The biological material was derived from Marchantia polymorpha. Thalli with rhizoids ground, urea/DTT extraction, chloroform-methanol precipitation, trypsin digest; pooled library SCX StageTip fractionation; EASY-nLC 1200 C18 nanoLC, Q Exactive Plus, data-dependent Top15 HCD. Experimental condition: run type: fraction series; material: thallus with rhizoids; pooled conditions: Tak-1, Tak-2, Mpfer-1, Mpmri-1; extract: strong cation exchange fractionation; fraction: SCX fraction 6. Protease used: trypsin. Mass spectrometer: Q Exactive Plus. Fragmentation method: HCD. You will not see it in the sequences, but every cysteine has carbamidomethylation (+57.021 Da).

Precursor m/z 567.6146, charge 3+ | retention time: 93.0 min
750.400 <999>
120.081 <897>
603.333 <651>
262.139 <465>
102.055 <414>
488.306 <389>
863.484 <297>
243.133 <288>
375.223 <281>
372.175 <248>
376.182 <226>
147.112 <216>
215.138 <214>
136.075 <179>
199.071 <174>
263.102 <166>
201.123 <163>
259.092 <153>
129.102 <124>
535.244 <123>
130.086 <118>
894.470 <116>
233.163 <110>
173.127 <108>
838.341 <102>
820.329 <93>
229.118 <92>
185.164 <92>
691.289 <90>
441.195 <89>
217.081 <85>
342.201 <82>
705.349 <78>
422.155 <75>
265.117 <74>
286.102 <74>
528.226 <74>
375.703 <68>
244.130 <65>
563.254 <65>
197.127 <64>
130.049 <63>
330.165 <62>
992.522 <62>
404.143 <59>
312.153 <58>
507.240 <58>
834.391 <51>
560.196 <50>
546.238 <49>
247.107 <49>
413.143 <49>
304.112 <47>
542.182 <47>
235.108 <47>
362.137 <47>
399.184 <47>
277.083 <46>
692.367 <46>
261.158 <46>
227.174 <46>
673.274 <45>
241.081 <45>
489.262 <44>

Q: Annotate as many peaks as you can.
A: 750.400 (y6), 120.081 (immonium F), 603.333 (y5), 262.139 (y2), 102.055 (immonium E), 488.306 (y4), 863.484 (y7), 243.133 (b2), 375.223 (y3), 372.175 (b3), 376.182 (int. LFD), 147.112 (y1), 215.138 (a2), 136.075 (immonium Y), 199.071 (int. SE-H2O), 263.102 (int. FD), 201.123 (int. DL-CO), 259.092 (int. EE), 129.102 (y1-H2O), 130.086 (y1-NH3), 233.163 (int. LF-CO), 838.341 (b7), 820.329 (b7-H2O), 229.118 (int. DL), 691.289 (b6-H2O), 217.081 (int. SE), 342.201 (int. DLL), 422.155 (int. EEY), 286.102 (int. SSE-H2O), 375.703 (y6^2+), 244.130 (y2-H2O), 330.165 (int. SEL), 992.522 (y8), 404.143 (int. EEY-H2O), 312.153 (int. SEL-H2O), 304.112 (int. SSE), 235.108 (int. FD-CO), 261.158 (int. LF), 227.174 (int. LL), 241.081 (int. EE-H2O)

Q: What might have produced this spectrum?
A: IEEYSSELFDLLDK
Confidence: high, 99%